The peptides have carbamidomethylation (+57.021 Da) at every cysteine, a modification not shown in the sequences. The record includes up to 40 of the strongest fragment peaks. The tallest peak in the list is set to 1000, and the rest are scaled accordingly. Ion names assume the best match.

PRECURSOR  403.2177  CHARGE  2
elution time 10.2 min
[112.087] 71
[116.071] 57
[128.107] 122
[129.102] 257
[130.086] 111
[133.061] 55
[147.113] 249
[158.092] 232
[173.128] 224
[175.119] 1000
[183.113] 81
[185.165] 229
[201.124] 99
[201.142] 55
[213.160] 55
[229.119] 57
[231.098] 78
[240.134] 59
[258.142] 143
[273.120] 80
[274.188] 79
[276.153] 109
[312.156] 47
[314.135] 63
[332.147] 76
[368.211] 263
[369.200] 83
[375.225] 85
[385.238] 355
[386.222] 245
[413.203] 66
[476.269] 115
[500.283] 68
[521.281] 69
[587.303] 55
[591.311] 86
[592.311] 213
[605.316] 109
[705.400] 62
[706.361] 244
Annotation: 147.113 = y1; 276.153 = y2; 375.225 = y3; 476.269 = y4; 605.316 = y5; 706.361 = y6; 201.124 = b2; 129.102 = y1-H2O; 130.086 = y1-NH3; 258.142 = y2-H2O; 587.303 = y5-H2O; 183.113 = b2-H2O; 312.156 = b3-H2O; 413.203 = b4-H2O; 173.128 = a2; 314.135 = int(TET-H2O); 332.147 = int(TET)
Candidate: VTETVEK
How sure: near certain
Modifications: none | Formula: C34H60N8O14 | Share of listed intensity explained: 37% | Bond coverage: 6 of 6 | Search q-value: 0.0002 | Precursor neutral mass: 804.421 Da

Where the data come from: Digestion enzyme: trypsin. Measured on Q Exactive (HCD).